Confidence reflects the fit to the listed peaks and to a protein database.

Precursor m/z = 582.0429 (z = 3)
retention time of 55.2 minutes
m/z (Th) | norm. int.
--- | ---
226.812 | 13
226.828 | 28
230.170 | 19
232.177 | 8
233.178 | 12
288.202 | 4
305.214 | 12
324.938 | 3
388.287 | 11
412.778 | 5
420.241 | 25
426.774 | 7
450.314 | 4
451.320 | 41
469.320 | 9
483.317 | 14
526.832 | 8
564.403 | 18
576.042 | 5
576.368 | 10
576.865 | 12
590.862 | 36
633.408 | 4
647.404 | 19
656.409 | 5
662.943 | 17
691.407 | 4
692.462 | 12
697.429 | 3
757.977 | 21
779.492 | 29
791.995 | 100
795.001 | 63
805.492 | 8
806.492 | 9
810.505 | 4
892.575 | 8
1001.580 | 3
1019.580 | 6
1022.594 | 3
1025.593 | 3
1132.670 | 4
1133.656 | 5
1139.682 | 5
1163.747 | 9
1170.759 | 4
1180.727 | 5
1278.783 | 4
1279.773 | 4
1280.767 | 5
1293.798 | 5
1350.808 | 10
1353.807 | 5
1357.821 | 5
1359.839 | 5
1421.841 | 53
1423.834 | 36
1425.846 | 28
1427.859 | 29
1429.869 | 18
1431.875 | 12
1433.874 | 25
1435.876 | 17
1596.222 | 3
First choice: [TMTpro]-DK[TMTpro]LSQIK[TMTpro] [0.65]; or [TMTpro]-DK[TMTpro]LSQLK[TMTpro] [0.35]
Precursor neutral mass: 1743.107 Da
Fragment assignments, taking the likeliest candidate: cleaved tag at 305.214, b1 at 420.241, b2^2+ at 426.774, y1 at 451.320, b3^2+ at 483.317, b4^2+ at 526.832, y2 at 564.403, precursor-H2O^3+ at 576.042, precursor-NH3^3+ at 576.368, b5^2+ at 590.862, b6^2+ at 647.404, y6^2+ at 662.943, y3 at 692.462, y4 at 779.492, y5 at 892.575, b5 at 1180.727, b6 at 1293.798

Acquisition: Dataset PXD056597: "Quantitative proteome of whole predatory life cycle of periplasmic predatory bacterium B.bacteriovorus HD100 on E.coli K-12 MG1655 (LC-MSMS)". Sample species: Bdellovibrio bacteriovorus HD100. Experimental condition: strain: HD100 and K-12 MG1655; material: cell pellet; genotype: wild type; medium: Ca/HEPES buffer. Digestion: trypsin. Which instrument? Orbitrap Fusion Lumos.